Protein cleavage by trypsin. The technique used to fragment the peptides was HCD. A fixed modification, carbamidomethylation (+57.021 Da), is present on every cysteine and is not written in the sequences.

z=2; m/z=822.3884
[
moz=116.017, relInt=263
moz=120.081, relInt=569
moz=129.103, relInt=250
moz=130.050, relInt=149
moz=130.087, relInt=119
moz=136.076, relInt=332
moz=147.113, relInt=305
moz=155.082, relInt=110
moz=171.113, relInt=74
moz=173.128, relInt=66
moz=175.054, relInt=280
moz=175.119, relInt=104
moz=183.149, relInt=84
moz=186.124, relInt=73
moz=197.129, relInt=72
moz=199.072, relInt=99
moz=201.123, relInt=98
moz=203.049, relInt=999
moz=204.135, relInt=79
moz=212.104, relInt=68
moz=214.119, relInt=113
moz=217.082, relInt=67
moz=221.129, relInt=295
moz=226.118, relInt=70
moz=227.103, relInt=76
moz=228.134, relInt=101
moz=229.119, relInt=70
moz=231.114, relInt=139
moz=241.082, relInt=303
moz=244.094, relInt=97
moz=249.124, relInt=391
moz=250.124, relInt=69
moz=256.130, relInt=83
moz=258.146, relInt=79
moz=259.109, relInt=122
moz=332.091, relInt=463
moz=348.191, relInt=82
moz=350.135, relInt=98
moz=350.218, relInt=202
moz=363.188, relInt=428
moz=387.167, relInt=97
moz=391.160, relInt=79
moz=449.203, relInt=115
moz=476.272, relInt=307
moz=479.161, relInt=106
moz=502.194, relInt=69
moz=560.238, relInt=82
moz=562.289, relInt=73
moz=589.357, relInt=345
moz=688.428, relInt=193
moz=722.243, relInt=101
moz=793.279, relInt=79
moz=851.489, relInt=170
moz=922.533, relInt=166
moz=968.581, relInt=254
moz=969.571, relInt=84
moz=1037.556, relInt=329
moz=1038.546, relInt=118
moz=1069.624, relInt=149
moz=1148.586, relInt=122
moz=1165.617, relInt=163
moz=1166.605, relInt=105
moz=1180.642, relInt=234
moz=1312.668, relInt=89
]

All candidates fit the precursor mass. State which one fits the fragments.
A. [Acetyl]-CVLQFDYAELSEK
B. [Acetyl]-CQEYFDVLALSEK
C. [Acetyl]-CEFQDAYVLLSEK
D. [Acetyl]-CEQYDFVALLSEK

(C)

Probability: 0.99
Labelled peaks:
- y1, 147.113
- y3, 363.188
- y4, 476.272
- y5, 589.357
- y6, 688.428
- y7, 851.489
- y8, 922.533
- y9, 1037.556
- y10, 1165.617
- y11, 1312.668
- b1, 203.049
- b2, 332.091
- b3, 479.161
- b5, 722.243
- b6, 793.279
- y1-H2O, 129.103
- y1-NH3, 130.087
- y2-H2O, 258.146
- y10-NH3, 1148.586
- a1, 175.054
- LS-CO internal, 173.128
- SE-H2O internal, 199.072
- LS internal, 201.123
- SE internal, 217.082
- QD internal, 244.094
- DAY internal, 350.135
- FQD internal, 391.160
- DAYV internal, 449.203
- imm(F), 120.081
- imm(Y), 136.076